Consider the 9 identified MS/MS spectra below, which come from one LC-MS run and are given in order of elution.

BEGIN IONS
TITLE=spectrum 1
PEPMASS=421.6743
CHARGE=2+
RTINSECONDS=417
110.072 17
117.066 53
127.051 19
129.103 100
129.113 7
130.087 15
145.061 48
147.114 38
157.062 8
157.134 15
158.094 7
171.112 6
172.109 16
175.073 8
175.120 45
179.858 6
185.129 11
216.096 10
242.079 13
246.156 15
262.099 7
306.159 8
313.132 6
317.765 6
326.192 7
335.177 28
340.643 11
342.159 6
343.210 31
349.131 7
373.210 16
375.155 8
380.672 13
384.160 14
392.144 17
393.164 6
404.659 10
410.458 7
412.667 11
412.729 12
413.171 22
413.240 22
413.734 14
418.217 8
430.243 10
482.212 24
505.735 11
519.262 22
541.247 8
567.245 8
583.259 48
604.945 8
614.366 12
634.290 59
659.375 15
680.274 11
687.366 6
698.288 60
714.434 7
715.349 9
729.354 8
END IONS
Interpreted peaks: a2 117.066; b2-H2O 127.051; y1-H2O 129.103; y1-NH3 130.087; b2 145.061; y1 147.114; b3-H2O 242.079; y3 335.177; y6-H2O++ 340.643; y7-H2O++ 384.160; y7++ 393.164; precursor-H2O++ 412.667; y4-CH4SO 418.217; y4 482.212; y5-CH4SO 519.262; y5 583.259; y6-CH4SO 634.290; y6-H2O 680.274; y6 698.288
Top hit: GSDTM[Oxidation]GMK, highly likely

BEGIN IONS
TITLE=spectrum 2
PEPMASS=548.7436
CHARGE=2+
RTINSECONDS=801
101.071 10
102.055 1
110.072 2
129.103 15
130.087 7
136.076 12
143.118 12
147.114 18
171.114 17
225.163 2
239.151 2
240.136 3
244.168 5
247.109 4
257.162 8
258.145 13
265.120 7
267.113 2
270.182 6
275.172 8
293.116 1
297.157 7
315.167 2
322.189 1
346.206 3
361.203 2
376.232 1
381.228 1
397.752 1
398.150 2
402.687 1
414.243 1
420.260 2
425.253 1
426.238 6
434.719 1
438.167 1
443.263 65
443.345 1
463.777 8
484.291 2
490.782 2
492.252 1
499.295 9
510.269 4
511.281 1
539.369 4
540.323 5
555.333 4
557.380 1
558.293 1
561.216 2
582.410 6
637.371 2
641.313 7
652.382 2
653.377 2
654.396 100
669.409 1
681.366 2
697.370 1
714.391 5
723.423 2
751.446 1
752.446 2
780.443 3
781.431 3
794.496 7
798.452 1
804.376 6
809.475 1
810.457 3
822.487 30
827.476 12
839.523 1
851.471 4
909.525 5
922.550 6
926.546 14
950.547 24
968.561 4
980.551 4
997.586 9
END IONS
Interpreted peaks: a1 102.055; H immonium 110.072; y1-H2O 129.103; y1-NH3 130.087; Y immonium 136.076; y1 147.114; y2 244.168; a2 265.120; b2 293.116; y3 381.228; b3-H2O 438.167; y4 510.269; y5 641.313; y6 804.376
Top hit: EYYMEHPK, highly likely
Probable second peptide in the scan: VAVLRDPAQK/2 at m/z 548.83, with b2 171.114; b3 270.182; y2 275.172; y4 443.263; b5 539.369; y5 558.293; b6 654.396; y6 714.391; b8 822.487; y7 827.476; y8 926.546; b9 950.547; y9 997.586

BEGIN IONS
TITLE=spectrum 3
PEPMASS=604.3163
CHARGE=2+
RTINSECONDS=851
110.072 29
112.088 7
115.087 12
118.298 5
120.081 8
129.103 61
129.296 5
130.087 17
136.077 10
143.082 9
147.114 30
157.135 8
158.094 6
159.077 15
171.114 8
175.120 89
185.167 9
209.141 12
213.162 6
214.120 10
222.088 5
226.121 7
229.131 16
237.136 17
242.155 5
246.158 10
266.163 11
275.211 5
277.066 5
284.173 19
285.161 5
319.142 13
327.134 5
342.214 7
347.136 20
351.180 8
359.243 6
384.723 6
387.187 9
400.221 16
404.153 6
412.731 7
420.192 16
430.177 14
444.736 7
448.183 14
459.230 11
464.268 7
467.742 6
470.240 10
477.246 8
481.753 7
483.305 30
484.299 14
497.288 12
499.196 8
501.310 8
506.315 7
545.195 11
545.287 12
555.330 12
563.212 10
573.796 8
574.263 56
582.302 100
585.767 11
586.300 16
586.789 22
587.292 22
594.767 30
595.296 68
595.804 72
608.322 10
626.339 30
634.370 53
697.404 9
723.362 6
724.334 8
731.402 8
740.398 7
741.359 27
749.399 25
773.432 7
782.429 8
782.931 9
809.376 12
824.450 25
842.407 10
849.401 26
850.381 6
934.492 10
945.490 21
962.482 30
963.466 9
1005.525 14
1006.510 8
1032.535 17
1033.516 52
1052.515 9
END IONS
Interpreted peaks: R-NH3 immonium 112.088; F immonium 120.081; y1-NH3 158.094; b2 159.077; y1 175.120; y2-NH3 229.131; y2 246.158; y3-NH3 342.214; y3 359.243; y7-NH3++ 444.736; b5 459.230; y4 506.315; y10-NH3++ 545.287; b6 574.263; precursor-NH3++ 595.804; y5 634.370; y6-H2O 731.402; y6 749.399; b8 849.401; y8-NH3 945.490; b9 962.482; a10 1005.525; y9-NH3 1032.535; b10 1033.516
Top hit: TGSGRDQFLAR, almost certain

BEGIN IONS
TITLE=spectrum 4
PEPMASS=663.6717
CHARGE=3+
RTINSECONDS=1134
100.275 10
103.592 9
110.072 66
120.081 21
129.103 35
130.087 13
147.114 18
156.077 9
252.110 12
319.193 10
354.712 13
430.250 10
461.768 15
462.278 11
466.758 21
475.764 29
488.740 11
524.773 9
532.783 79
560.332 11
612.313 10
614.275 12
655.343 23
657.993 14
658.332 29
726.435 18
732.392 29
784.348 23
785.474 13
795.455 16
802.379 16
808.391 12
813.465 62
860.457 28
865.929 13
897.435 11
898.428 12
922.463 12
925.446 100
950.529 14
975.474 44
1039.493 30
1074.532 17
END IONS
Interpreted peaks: H immonium 110.072; F immonium 120.081; y1-H2O 129.103; y1-NH3 130.087; y1 147.114; internal-HN 252.110; b7-H2O++ 319.193; b8-H2O++ 354.712; b10-H2O++ 466.758; b10++ 475.764; b11++ 532.783; y5 612.313; precursor-NH3+++ 657.993; precursor-NH3+++ isotope 658.332; b8 726.435; a9 785.474; b9-H2O 795.455; y15-H2O++ 808.391; b9 813.465; y8 925.446; b10 950.529; y9 1039.493
Top hit: RAGAVVTASHNPSEFNGFK, highly likely

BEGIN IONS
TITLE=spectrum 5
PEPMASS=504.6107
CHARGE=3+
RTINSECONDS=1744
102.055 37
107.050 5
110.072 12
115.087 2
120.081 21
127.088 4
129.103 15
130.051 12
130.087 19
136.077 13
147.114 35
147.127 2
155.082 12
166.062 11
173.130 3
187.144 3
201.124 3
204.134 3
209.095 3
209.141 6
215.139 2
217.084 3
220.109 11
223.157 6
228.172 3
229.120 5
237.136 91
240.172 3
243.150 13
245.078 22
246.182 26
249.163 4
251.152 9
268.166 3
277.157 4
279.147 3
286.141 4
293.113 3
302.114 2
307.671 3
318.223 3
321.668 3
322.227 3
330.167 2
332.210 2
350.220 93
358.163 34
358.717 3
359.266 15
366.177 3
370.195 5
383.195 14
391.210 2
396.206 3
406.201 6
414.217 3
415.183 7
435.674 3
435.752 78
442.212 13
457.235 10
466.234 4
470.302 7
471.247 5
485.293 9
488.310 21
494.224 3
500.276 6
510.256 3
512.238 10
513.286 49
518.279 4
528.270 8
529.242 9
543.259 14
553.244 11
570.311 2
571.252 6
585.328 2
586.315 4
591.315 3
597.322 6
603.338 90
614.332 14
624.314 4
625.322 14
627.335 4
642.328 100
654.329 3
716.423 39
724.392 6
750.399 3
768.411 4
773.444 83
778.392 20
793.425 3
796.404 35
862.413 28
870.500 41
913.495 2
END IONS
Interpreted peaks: E immonium 102.055; H immonium 110.072; internal-PG-CO 127.088; y1-H2O 129.103; y1-NH3 130.087; Y immonium 136.077; y1 147.114; internal-PG 155.082; internal-LD-CO 201.124; a2 209.141; internal-DE-CO 217.084; internal-HI-CO 223.157; y2-H2O 228.172; internal-LD 229.120; b2 237.136; internal-DE 245.078; y2 246.182; internal-IY-CO 249.163; internal-HI 251.152; internal-PGL 268.166; internal-IY 277.157; internal-GLD 286.141; internal-YE 293.113; b5++ 321.668; a3 322.227; b3-H2O 332.210; b3 350.220; internal-LDE 358.163; y6++ 358.717; y3 359.266; b6++ 370.195; internal-PGLD 383.195; internal-IYE 406.201; internal-HIY 414.217; internal-GLDE 415.183; y8++ 435.752; internal-DELV 457.235; y4-H2O 470.302; internal-LDEL 471.247; a4 485.293; y4 488.310; y9++ 500.276; internal-PGLDE 512.238; b4 513.286; internal-HIYE 543.259; y5-H2O 585.328; y5-NH3 586.315; y5 603.338; a5 614.332; b5-H2O 624.314; internal-PGLDEL 625.322; b5 642.328; y6 716.423; a7 768.411; y7 773.444; b7-H2O 778.392; b7 796.404; y8 870.500
Top hit: VHIYEPGLDELVK, almost certain

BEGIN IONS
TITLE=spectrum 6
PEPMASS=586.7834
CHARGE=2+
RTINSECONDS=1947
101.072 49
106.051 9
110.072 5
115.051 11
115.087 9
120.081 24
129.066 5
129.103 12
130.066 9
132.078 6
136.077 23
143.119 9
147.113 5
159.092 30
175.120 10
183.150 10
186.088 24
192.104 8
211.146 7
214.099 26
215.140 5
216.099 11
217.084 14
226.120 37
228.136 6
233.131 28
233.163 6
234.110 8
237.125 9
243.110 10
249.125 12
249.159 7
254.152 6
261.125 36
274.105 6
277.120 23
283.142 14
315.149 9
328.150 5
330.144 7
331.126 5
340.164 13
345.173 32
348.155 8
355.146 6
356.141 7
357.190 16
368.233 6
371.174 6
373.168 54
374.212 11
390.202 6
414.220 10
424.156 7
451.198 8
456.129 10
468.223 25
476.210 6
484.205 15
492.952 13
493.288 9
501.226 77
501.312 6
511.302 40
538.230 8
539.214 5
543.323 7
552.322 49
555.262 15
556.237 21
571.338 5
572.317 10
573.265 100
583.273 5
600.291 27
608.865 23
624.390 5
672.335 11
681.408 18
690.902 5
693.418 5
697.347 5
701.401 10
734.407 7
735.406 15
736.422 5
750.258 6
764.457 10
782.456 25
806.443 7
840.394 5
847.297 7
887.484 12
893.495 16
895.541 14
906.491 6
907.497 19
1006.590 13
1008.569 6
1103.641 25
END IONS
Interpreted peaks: Q immonium 101.072; y1 106.051; W immonium 159.092; y2-H2O 216.099; y2-NH3 217.084; y2 234.110; internal-QGG 243.110; y3-NH3 274.105; internal-PQG 283.142; y4-H2O 330.144; y4-NH3 331.126; internal-PQGG 340.164; a2 345.173; y4 348.155; b2 373.168; internal-PQGGQ 468.223; y5 476.210; b3-NH3 484.205; b3 501.226; y6-H2O 555.262; y6-NH3 556.237; y6 573.265; b4-NH3 583.273; b4 600.291; y7 672.335; b5 697.347
Top hit: WWQVPQGGQS, almost certain
Probable second peptide in the scan: FELTGLPPAAR/2 at m/z 586.33, with y1 175.120; b2 277.120; b3 390.202; y5 511.302; y6 624.390; y7 681.408; y8 782.456; y9 895.541

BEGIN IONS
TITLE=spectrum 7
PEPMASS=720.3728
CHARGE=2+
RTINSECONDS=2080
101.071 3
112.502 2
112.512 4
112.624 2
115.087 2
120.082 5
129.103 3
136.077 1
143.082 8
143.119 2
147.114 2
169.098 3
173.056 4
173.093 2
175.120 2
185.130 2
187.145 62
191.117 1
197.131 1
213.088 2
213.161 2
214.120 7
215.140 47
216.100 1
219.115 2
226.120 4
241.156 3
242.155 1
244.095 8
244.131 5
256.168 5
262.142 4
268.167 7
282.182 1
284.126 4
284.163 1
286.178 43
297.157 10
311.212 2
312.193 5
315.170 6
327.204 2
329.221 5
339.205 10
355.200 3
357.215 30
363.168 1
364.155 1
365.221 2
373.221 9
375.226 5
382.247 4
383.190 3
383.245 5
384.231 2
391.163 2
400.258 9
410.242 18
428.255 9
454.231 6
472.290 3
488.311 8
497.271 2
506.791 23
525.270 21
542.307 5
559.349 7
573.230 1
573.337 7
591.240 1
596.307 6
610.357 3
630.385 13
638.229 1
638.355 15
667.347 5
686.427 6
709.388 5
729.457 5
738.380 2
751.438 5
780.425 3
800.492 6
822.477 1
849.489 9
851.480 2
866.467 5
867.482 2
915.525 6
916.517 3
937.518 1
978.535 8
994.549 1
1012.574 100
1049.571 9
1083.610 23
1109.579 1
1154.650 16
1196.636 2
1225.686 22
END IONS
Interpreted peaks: F immonium 120.082; Y immonium 136.077; b2 173.056; y1 175.120; a3 216.100; b3 244.095; a4 363.168; y3 373.221; b4 391.163; y4 472.290; b6-H2O 573.230; y5 573.337; b6 591.240; y6 686.427; y7 849.489; y8 978.535; y9 1049.571; y10 1196.636
Top hit: DGAFAEYLTVPTR, highly likely
Probable second peptide in the scan: TLAAAPDAVAAIIDK/2 at m/z 720.41, with y1 147.114; b2 215.140; y2 262.142; b3 286.178; b4 357.215; y3 375.226; b5 428.255; y4 488.311; y5 559.349; y6 630.385; y7 729.457; y8 800.492; y9 915.525; y10 1012.574; y11 1083.610; y12 1154.650; y13 1225.686

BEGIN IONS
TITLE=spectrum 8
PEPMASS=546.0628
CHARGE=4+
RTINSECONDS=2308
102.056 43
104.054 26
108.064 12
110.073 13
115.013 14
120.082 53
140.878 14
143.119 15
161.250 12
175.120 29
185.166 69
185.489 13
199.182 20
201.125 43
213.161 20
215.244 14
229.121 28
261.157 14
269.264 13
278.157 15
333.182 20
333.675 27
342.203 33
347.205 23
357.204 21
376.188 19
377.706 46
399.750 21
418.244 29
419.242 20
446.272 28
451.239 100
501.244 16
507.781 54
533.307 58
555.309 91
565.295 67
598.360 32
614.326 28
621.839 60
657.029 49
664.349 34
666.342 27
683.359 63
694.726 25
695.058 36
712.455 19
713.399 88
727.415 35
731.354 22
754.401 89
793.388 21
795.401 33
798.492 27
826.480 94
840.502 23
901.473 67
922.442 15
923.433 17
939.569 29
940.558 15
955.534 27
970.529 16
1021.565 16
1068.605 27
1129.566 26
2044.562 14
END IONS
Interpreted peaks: H immonium 110.073; F immonium 120.082; y1 175.120; a2 185.166; internal-ID-CO 201.125; b2 213.161; internal-ID 229.121; y5++ 278.157; y6-H2O++ 333.182; y6-NH3++ 333.675; internal-ILD 342.203; y3 347.205; b6++ 357.204; internal-DIF 376.188; y7++ 377.706; y4 418.244; y8++ 451.239; internal-DRTQ 501.244; y9++ 507.781; y5 555.309; y10++ 565.295; y11++ 621.839; y17+++ 657.029; y6-NH3 666.342; y6 683.359; y18+++ 694.726; y18+++ isotope 695.058; b6 713.399; y7 754.401; a7 798.492; b7 826.480; y8 901.473; b8 939.569
Top hit: VIDRTQLILDIFAQHAATR, almost certain
Probable second peptide in the scan: AKGDLLLEEMSSALR/3 at m/z 544.96, with y4 446.272; y5 533.307; b6 598.360; y6 664.349; y7 793.388; y8 922.442

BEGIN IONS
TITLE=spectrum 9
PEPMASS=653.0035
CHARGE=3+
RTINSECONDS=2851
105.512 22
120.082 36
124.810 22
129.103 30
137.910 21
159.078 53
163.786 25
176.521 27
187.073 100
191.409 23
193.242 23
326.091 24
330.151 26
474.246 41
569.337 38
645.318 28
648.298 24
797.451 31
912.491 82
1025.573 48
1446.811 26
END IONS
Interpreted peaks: F immonium 120.082; y1-H2O 129.103; a2 159.078; b2 187.073; internal-TPM 330.151; y4 569.337; internal-PMTLAM 645.318; y6 797.451; y7 912.491; y8 1025.573
Top hit: GETPMTLAMIDIDFFKK, highly likely

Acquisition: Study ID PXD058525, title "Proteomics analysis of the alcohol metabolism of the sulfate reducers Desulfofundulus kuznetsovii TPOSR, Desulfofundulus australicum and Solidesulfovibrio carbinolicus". The sample: material: cells; genotype: wild type; treatment: electron donor: methanol; dose: 20 mM; medium: sulfate basal medium with cobalt and vitamin B12; time: mid-exponential phase. Digested with trypsin. The measurements used Orbitrap Exploris 480 as the mass spectrometer and HCD for fragmentation.